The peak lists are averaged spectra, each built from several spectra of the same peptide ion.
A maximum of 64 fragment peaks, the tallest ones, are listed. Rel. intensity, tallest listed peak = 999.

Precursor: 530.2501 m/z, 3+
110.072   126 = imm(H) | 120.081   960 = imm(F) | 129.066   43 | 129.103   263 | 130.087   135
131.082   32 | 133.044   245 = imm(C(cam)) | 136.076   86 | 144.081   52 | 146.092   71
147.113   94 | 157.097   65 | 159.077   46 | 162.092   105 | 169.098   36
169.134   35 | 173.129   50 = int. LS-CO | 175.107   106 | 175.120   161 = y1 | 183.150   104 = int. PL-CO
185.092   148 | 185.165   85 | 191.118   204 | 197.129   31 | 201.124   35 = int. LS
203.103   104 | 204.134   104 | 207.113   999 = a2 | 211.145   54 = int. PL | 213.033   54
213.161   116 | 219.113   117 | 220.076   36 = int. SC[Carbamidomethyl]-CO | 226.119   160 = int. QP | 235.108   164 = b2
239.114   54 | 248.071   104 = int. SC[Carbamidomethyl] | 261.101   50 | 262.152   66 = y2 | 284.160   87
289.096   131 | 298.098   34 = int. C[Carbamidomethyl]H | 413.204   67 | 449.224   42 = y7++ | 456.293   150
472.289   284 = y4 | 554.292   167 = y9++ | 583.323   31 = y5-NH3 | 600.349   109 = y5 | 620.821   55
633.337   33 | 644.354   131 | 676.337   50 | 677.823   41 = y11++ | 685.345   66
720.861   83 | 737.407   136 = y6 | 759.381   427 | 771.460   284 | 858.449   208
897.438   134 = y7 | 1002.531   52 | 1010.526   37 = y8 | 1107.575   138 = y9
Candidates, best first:
  SFSC[Carbamidomethyl]PLC[Carbamidomethyl]HQPLSR: 99%
PTMs: carbamidomethylation on C4 and carbamidomethylation on C7
Backbone bonds with an ion: 9 of 12
Protein: 23S rRNA (guanine(745)-N(1))-methyltransferase (rlmA, P36999)
Position in protein: 2-14
Order not shown by the fragments: S1-F2, S3-C4, P10-L11

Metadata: Organism(s): Escherichia coli. How were the ions fragmented? By HCD.